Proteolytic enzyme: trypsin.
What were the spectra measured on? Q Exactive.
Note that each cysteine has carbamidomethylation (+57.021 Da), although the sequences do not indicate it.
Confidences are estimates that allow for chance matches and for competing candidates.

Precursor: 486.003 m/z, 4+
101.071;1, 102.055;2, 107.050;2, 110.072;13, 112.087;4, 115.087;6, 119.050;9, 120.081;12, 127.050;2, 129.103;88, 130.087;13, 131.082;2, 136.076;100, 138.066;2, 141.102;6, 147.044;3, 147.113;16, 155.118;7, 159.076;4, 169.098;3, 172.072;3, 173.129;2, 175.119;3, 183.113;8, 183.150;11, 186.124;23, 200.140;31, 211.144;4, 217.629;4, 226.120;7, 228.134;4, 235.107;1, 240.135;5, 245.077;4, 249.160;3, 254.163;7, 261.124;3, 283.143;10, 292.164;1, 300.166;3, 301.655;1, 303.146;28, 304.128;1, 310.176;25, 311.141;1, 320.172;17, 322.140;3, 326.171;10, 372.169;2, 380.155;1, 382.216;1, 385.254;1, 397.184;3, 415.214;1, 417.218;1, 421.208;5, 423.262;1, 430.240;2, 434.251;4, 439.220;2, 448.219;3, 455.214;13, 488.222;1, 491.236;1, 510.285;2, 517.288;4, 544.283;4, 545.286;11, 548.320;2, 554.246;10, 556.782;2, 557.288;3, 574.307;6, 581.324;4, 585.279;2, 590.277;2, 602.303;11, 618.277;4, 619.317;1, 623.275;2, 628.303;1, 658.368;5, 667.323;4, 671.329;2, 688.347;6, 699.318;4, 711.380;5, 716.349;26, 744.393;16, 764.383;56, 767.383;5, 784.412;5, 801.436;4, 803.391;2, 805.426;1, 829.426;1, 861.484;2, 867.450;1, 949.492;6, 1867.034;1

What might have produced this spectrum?
YRPQGNIYGKPIDEYK
Probability: 99%
Other possibilities: none

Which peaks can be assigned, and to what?
101.071 = imm. Q, 102.055 = imm. E, 112.087 = imm. R-NH3, 129.103 = y(1)-H2O, 130.087 = y(1)-NH3, 136.076 = imm. Y, 147.113 = y(1), 172.072 = internal-GN, 183.150 = internal-PI-CO, 186.124 = internal-GK, 200.140 = internal-NI-CO, 211.144 = internal-PI, 226.120 = internal-PQ, 228.134 = internal-NI, 245.077 = internal-DE, 292.164 = y(2)-H2O, 301.655 = b(5)^2+, 303.146 = b(2)-NH3, 310.176 = y(2), 320.172 = b(2), 326.171 = internal-PID, 382.216 = internal-RPQ, 397.184 = internal-PQGN, 415.214 = b(7)^2+, 417.218 = b(3), 421.208 = y(3)-H2O, 439.220 = y(3), 448.219 = internal-GNIY, 455.214 = internal-PIDE, 517.288 = a(4), 545.286 = b(4), 554.246 = y(4), 556.782 = y(9)^2+, 574.307 = a(5), 585.279 = b(5)-NH3, 602.303 = b(5), 618.277 = internal-PIDEY, 667.323 = y(5), 699.318 = b(6)-NH3, 716.349 = b(6), 764.383 = y(6), 801.436 = a(7), 829.426 = b(7), 949.492 = y(8)

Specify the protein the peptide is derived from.
Urocanate hydratase (hutU, S5ZXF6, Treponema pedis), residues 82 to 97.